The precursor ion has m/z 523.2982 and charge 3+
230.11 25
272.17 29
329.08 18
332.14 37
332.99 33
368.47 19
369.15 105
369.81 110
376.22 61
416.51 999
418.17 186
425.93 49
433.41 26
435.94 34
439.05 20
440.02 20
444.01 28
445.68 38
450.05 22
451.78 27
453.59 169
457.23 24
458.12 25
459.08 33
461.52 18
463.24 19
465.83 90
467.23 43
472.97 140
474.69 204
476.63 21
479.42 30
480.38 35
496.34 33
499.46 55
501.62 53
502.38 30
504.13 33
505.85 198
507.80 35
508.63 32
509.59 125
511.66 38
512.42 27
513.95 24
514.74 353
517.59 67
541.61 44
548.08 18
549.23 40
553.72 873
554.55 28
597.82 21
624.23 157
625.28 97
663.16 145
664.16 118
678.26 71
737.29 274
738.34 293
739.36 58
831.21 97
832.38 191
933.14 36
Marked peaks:
272.17: y2 +PR
663.16: y5 +PLT(ph)
831.21: y7 +PA
416.51: y7++
624.23: b4
737.29: b5 +L
369.15: b5++
418.17: b6++ +P
453.59: b7++ +A
472.97: y8++ or y9-H3PO4++
First choice: (tmt)-TPPVLPAPLT(ph)PR (highly likely)
Modified residues: a TMT 6/10/11-plex tag on the N-terminus and phosphorylation on T10 | Molecular formula: C67[13C]4H120N16[15N]O20P | Precursor mass error: -0.6 ppm | Matched intensity: 36% | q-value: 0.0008 | Protein match: Centrosomal protein of 170 kDa protein B (Cep170b, Q80U49) | Protein's organism: Mus musculus | Measured neutral mass: 1566.873 Da

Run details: Source species: Mus musculus. Sample conditions: strain: Collaborative Cross strains (mixed in multiplex); material: liver; treatment: fasted 6 hours; extract: Fe-NTA phosphopeptide enrichment; multiplexed samples: male and female mice of 58 Collaborative Cross strains plus pooled reference. The peptides result from digestion with trypsin. The experiment used CID for fragmentation. Fragment m/z values are accurate only to about 0.5.